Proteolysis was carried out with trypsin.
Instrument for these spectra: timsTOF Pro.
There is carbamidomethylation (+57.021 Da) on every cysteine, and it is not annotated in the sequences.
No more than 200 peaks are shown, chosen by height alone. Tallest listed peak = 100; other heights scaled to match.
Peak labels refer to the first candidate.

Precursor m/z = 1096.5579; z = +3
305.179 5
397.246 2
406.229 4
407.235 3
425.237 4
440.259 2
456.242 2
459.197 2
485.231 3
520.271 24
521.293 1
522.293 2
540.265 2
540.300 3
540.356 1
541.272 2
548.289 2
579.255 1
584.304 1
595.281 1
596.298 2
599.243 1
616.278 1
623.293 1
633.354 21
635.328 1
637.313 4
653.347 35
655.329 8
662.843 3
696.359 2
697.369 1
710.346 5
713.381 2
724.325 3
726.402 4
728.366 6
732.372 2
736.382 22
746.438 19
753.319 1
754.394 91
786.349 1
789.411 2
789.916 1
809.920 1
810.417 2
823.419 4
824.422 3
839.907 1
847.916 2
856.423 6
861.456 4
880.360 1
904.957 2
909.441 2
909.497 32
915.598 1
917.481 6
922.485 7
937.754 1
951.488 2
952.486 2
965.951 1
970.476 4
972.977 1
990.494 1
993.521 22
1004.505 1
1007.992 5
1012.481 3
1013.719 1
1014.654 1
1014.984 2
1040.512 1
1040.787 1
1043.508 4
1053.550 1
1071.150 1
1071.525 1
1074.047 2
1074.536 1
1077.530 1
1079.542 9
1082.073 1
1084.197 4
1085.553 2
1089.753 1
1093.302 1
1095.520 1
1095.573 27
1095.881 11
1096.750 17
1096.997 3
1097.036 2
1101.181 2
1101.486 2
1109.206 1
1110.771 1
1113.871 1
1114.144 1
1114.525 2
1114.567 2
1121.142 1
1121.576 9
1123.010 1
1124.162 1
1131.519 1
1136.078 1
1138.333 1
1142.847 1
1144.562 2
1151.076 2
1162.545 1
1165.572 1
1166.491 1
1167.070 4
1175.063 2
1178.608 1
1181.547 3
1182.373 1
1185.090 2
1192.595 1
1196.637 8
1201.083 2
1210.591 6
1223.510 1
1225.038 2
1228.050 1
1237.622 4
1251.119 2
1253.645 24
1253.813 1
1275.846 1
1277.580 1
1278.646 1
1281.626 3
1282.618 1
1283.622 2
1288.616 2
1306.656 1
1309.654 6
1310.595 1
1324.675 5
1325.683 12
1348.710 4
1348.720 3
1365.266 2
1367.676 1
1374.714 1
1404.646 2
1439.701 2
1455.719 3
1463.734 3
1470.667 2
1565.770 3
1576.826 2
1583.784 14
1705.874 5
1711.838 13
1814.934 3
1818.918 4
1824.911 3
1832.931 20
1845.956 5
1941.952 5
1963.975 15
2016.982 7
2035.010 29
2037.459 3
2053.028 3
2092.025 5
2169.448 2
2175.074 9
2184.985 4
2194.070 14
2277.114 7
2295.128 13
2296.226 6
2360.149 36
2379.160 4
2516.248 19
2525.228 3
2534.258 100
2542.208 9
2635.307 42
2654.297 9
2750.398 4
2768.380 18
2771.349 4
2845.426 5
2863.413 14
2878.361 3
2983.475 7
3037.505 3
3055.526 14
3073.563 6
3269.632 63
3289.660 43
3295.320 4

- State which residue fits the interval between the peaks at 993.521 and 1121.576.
  The gap amounts to 128.055; the matching residue is glutamine (Q) at residue mass 128.059.

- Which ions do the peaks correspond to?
  305.18 is y3, 397.25 is a4, 406.23 is y4, 425.24 is b4, 456.24 is NIDI internal, 459.20 is QQMA internal, 485.23 is DIQQ internal, 520.27 is y5, 540.27 is b5, 540.30 is PIDLT internal, 548.29 is y9^2, 633.35 is y6, 653.35 is b6, 662.84 is y12^2, 726.40 is a7, 728.37 is y13^2, 736.38 is b7-H2O, 746.44 is y7, 754.39 is b7, 847.92 is y15-NH3^2, 856.42 is y15^2, 909.50 is y8, 922.49 is b9, 970.48 is y17^2, 993.52 is b10, 1121.58 is b11, 1175.06 is y21-NH3^2, 1178.61 is y10-H2O, 1196.64 is y10, 1210.59 is y22-NH3^2, 1253.65 is y11, 1309.65 is y24-NH3^2, 1324.68 is y12, 1348.71 is b13, 1374.71 is y25^2, 1455.72 is y13, 1463.73 is b14, 1565.77 is y14-H2O, 1576.83 is b15, 1583.78 is y14, 1711.84 is y15, 1814.93 is b17-H2O, 1824.91 is y16, 1832.93 is b17, 1963.98 is b18, 2016.98 is b19-H2O, 2035.01 is b19, 2053.03 is y18, 2092.03 is b20, 2175.07 is b21-H2O, 2277.11 is y20-H2O, 2295.13 is y20, 2379.16 is b22, 2516.25 is y23-H2O, 2534.26 is y23, 2542.21 is b23, 2635.31 is y24, 2750.40 is b25-H2O, 2768.38 is b25, 2845.43 is y26-H2O, 2863.41 is y26, 2983.48 is b27, 3037.51 is b28-NH3, 3055.53 is y28-H2O, 3073.56 is y28

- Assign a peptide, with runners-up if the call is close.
  VDPIDLTPAAQNIDIQQMAGTWYLLNTASK
Conf.: confident, 99%
Not ruled out: none

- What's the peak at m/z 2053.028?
  The ion y18 gives the peak at m/z 2053.028; it corresponds to the last 18 residues (IDIQQMAGTWYLLNTASK), charge 1+.

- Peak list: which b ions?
  b4, b5, b6, b7, b9, b10, b11, b13, b14, b15, b17, b18, b19, b20, b22, b23, b25 and b27.